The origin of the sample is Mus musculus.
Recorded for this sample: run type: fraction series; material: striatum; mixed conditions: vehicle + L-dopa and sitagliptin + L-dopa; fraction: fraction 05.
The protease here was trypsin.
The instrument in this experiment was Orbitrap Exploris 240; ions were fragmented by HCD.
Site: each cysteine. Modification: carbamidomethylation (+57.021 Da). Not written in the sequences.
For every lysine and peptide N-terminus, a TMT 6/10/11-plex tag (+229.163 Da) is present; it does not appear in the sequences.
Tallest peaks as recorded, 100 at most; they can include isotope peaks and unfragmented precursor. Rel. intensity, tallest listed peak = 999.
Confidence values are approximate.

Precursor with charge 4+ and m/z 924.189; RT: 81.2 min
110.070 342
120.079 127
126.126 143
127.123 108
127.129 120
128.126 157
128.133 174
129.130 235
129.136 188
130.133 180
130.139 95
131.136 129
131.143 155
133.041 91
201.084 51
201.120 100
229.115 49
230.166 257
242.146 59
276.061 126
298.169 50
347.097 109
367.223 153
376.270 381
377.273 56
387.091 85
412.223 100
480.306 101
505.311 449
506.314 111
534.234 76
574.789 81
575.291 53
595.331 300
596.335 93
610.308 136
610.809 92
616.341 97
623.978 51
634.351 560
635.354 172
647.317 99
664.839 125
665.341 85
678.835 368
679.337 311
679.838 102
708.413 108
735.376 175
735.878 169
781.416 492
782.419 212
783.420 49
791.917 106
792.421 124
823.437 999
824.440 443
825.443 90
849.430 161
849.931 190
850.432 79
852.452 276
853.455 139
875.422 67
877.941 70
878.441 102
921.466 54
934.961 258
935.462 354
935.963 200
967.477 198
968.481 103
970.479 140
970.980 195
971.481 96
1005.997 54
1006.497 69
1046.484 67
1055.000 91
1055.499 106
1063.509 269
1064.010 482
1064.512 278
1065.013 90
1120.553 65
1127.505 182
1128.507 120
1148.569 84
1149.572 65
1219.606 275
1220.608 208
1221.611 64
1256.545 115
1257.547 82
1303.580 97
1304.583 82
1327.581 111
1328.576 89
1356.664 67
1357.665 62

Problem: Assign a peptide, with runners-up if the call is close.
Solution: {"HIDIDPNNAHILDGNAADLQAECDAFEEK": "very high"}

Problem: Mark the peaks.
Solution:
immonium H: 110.07
immonium F: 120.08
tag reporter: 126.13
tag reporter: 127.12
tag reporter: 127.13
tag reporter: 128.13
tag reporter: 128.13
tag reporter: 129.13
tag reporter: 129.14
tag reporter: 130.13
tag reporter: 130.14
tag reporter: 131.14
tag reporter: 131.14
immonium C(cam): 133.04
internal AE: 201.08
internal ID-CO: 201.12
internal ID: 229.12
whole tag: 230.17
internal LQ: 242.15
internal CD: 276.06
b3 2+: 298.17
internal CDA: 347.10
b1: 367.22
y1: 376.27
y1 isotope: 377.27
b5 2+: 412.22
b2: 480.31
y2: 505.31
y2 isotope: 506.31
internal PNNAH: 534.23
b8 2+: 574.79
b8 2+ isotope: 575.29
b3: 595.33
b3 isotope: 596.34
b9 2+: 610.31
b9 2+ isotope: 610.81
y3-H2O: 616.34
y3: 634.35
y3 isotope: 635.35
b16 3+: 647.32
b10 2+: 678.84
b10 2+ isotope: 679.34
b10 2+ 2nd isotope: 679.84
b4: 708.41
b11 2+: 735.38
b11 2+ isotope: 735.88
y4: 781.42
y4 isotope: 782.42
y4 2nd isotope: 783.42
b12 2+: 791.92
b12 2+ isotope: 792.42
b5: 823.44
b5 isotope: 824.44
b5 2nd isotope: 825.44
b13 2+: 849.43
b13 2+ isotope: 849.93
b13 2+ 2nd isotope: 850.43
y5: 852.45
y5 isotope: 853.46
b14 2+: 877.94
b14 2+ isotope: 878.44
b15 2+: 934.96
b15 2+ isotope: 935.46
b15 2+ 2nd isotope: 935.96
y6: 967.48
y6 isotope: 968.48
b16 2+: 970.48
b16 2+ isotope: 970.98
b16 2+ 2nd isotope: 971.48
b17 2+: 1006.00
b17 2+ isotope: 1006.50
b18-NH3 2+: 1055.00
b18-NH3 2+ isotope: 1055.50
b18 2+: 1063.51
b18 2+ isotope: 1064.01
b18 2+ 2nd isotope: 1064.51
b18 2+ 3rd isotope: 1065.01
y7: 1127.51
y7 isotope: 1128.51
b8: 1148.57
b8 isotope: 1149.57
b9: 1219.61
b9 isotope: 1220.61
b9 2nd isotope: 1221.61
y8: 1256.55
y8 isotope: 1257.55
y9: 1327.58
y9 isotope: 1328.58
b10: 1356.66
b10 isotope: 1357.67